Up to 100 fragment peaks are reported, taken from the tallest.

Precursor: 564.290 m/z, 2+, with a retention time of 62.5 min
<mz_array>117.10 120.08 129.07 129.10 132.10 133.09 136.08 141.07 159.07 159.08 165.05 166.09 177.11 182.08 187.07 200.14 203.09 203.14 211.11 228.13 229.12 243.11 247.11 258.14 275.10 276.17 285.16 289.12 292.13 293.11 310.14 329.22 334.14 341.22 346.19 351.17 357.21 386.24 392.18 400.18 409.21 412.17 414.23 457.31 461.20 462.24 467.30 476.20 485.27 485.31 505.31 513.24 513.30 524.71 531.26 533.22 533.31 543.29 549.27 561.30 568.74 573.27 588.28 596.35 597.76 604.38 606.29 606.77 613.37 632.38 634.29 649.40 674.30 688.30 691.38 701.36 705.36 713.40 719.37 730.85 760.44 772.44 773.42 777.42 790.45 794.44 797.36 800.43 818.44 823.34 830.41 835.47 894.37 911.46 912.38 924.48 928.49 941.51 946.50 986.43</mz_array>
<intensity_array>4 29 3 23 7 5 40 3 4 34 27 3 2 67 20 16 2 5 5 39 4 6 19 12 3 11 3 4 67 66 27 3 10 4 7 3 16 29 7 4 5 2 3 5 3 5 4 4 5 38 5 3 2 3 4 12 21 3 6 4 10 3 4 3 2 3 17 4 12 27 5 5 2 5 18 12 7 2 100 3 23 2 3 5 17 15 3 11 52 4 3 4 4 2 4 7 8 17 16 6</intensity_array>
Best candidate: DAFKSGIVQY
Certainty: near certain
PTMs: none; Theoretical neutral mass: 1126.5659 Da; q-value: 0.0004; Organism: Homo sapiens; Order taken from the database: D1-A2
Assigned peaks:
ion	m/z
y1+	182.08
y2+	310.14
y3+	409.21
y7+	794.44
y8+	941.51
b2+	187.07
b3+	334.14
b4+	462.24
b5+	549.27
b6+	606.29
b7+	719.37
b8+	818.44
b9+	946.50
y2-H2O+	292.13
y2-NH3+	293.11
y3-NH3+	392.18
y7-NH3+	777.42
y8-NH3+	924.48
b5-H2O+	531.26
b6-H2O+	588.28
b7-H2O+	701.36
b8-H2O+	800.43
b9-H2O+	928.49
a2+	159.08
a7+	691.38
a8+	790.45
internal-VQ-CO	200.14
internal-VQ	228.13
internal-SGI	258.14
internal-FK	276.17
internal-IVQ	341.22
internal-SGIV	357.21
internal-KSGI	386.24
F immonium	120.08
Y immonium	136.08

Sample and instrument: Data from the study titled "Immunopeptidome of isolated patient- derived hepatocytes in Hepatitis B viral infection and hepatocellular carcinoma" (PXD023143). Species sampled: Homo sapiens. The peptides were measured without protease digestion. Data were collected with HCD fragmentation on Orbitrap Fusion Lumos.